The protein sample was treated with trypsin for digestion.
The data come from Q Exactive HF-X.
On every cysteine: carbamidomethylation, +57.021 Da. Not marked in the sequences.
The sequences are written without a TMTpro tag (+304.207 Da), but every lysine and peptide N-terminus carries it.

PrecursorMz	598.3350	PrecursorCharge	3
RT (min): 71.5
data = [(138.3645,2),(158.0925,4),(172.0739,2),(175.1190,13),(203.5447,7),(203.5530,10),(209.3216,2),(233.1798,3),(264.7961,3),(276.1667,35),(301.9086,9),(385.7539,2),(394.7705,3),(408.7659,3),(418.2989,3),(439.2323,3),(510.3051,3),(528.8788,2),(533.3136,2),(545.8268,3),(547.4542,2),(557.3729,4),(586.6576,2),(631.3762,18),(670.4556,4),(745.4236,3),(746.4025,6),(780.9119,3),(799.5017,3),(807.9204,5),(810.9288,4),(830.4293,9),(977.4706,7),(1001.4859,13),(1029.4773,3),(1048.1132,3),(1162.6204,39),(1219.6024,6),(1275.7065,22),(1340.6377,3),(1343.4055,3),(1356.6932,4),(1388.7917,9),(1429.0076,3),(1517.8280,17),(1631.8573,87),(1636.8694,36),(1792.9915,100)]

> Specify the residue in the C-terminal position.
R (arginine).

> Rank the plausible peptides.
LRLECADLLETR (prob. 0.99)

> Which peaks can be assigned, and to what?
{"y1": 175.12, "y2": 276.17, "y5": 631.38, "y6": 746.40, "y8": 977.47, "y10": 1219.60, "b1": 418.30, "b4++": 408.77, "b7": 1162.62, "b8": 1275.71, "b9": 1388.79, "b10": 1517.83, "y1-NH3": 158.09, "b2-NH3": 557.37, "b3-NH3": 670.46, "b4-NH3": 799.50, "precursor": 1792.99}

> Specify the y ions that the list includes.
y1, y2, y5, y6, y8 and y10.

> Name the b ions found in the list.
b1, b4, b7, b8, b9 and b10.

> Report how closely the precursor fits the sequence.
The deviation from the calculated m/z of 598.3352 is -0.3 ppm.